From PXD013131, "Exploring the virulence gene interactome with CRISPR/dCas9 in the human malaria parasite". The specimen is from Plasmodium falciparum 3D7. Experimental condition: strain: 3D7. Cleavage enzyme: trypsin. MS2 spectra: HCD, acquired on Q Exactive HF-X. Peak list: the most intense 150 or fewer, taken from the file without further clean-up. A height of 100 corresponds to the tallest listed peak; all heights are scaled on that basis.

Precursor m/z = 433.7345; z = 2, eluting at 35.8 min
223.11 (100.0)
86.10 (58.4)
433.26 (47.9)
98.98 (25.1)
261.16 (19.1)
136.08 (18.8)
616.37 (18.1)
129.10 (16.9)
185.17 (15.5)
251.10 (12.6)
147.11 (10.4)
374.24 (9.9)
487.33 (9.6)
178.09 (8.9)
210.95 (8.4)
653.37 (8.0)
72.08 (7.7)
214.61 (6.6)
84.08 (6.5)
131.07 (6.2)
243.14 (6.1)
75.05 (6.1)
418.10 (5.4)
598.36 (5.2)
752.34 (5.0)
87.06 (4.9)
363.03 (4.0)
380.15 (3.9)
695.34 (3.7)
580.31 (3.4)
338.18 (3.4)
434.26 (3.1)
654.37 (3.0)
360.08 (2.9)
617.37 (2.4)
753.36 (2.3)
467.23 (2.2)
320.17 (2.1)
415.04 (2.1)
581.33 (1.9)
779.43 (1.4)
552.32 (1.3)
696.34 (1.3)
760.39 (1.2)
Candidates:
  SYELLNK (confidence 99%)
Error: -0.1 ppm
Cleavages seen: 6 of 6
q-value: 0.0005
Neutral mass: 865.454 Da
Order not fixed by the main ion series: none
Assigned peaks: 147.11 y1 +K; 261.16 y2 +N; 374.24 y3 +L; 487.33 y4 +L; 616.37 y5 +E; 779.43 y6 +Y; 251.10 b2 +SY; 380.15 b3 +E; 129.10 y1-18; 598.36 y5-18; 223.11 a2; 243.14 internal EL; 84.08 Imm-K-17; 86.10 Imm-L/I; 87.06 Imm-N; 136.08 Imm-Y; 617.37 y5 isotope